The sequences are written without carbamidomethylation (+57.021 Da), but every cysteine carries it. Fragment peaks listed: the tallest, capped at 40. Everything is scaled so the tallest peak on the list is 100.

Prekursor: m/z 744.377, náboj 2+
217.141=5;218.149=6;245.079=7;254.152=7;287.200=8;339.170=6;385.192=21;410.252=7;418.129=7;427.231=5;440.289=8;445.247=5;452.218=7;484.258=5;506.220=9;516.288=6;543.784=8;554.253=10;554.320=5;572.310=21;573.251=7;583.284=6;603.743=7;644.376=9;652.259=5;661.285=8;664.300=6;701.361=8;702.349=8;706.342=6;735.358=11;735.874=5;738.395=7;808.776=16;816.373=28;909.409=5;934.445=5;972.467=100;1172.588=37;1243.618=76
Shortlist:
* MIASLGVDEYYVK 99%
PTMs: none; Elemental formula: C68H106N14O21S; Explained intensity: 62%; Cleavages seen: 6 of 12; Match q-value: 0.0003; Measured neutral mass: 1486.739 Da; Residues the ladder does not order: M1-I2, S4-L5, G6-V7, Y10-K13
Fragment annotation: a2 (217.141), DE internal (245.079), b4-H2O (385.192), b5 (516.288), y4 (572.310), y5 (701.361), precursor-H2O 2+ (735.358), precursor-NH3 2+ (735.874), y6 (816.373), y8 (972.467), y10 (1172.588), y11 (1243.618)

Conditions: The sample was prepared from Arabidopsis thaliana. Experimental condition: material: flower buds; genotype: pPCNA1-PCNA1-TagRFP expressing; treatment: pull-down with RFP-Trap; extract: formaldehyde cross-linked RFP-Trap immunoprecipitate. The digest was prepared with trypsin. Tandem mass spectra were obtained on timsTOF Pro 2.